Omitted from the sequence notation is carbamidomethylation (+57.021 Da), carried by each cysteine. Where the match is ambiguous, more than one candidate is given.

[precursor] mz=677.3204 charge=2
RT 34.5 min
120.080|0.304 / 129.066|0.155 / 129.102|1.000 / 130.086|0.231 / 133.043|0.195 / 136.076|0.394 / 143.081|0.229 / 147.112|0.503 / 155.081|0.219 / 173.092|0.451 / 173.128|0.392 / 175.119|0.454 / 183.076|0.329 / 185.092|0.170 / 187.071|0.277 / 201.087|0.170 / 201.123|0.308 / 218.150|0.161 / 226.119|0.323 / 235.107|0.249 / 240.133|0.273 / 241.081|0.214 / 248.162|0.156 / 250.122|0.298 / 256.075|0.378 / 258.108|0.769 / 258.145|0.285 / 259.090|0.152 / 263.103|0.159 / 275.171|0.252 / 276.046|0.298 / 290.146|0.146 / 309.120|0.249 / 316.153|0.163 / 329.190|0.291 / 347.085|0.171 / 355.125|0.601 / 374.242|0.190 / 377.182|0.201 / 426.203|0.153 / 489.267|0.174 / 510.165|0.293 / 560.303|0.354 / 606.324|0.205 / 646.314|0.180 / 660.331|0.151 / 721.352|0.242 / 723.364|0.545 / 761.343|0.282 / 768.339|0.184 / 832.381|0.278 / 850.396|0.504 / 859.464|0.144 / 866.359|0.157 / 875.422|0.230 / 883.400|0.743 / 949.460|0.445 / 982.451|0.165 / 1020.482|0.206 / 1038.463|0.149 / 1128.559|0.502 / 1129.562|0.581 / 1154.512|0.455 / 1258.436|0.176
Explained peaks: 136.076 is imm Y, 173.128 is a2, 175.119 is y1, 201.123 is b2, 316.153 is b3, 329.190 is y3, 646.314 is y6, 875.422 is y8, 1020.482 is y9-H2O
Ranking: {"SLDYTQTSEPGR": 0.65}

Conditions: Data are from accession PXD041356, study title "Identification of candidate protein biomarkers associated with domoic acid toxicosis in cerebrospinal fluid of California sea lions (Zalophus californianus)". Taxon: Zalophus californianus. Post-mortem CSF (100 µg protein) lysed in SDS/TEAB, reduced with DTT, alkylated with chloroacetamide, S-Trap trypsin digestion, C18 cleanup; nano-LC C18 65 min gradient on Orbitrap Fusion Lumos, positive mode, DDA with HCD. Conditions of this sample: material: cerebrospinal fluid; setting: stranded animals in rehabilitation, collected post-mortem. Protein cleavage by trypsin. The instrument was Orbitrap Fusion Lumos.